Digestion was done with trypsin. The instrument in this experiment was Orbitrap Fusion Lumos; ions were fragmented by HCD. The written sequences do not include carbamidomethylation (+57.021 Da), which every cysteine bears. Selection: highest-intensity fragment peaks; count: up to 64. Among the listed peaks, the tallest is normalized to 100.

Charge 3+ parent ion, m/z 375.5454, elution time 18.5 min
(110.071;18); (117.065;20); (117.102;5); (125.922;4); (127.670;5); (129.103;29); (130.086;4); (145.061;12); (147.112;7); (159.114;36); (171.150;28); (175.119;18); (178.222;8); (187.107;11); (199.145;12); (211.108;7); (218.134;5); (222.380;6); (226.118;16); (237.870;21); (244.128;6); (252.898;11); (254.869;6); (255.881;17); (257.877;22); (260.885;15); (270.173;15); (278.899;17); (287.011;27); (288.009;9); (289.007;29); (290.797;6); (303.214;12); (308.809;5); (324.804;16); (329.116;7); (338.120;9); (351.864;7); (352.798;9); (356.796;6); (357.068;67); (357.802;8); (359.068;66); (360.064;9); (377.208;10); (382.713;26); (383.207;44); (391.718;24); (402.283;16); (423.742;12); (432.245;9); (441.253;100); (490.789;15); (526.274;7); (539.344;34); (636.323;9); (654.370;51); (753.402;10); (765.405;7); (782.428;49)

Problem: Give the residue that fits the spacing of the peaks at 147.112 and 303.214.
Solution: The distance between the peaks is 156.102, which fits the residue mass of arginine (R), 156.101.

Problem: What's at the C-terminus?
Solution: Residue: lysine (K).

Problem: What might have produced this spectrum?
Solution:
  GSVVQDHVRK, very high, 99%

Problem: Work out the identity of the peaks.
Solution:
immonium H	110.071
a2	117.065
y1-H2O	129.103
y1-NH3	130.086
b2	145.061
y1	147.112
int(SV-CO)	159.114
int(VV-CO)	171.150
int(SV)	187.107
int(VV)	199.145
b3-H2O	226.118
b3	244.128
y4 2+	270.173
y2	303.214
y6-H2O 2+	382.713
y6-NH3 2+	383.207
y6 2+	391.718
y3	402.283
y7-H2O 2+	432.245
y7 2+	441.253
y8 2+	490.789
y4	539.344
y5	654.370
y6-NH3	765.405
y6	782.428

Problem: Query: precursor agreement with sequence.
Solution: The theoretical value, m/z 375.5439, yields a relative error of +4.1 ppm.

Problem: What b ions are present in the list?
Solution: b2 and b3.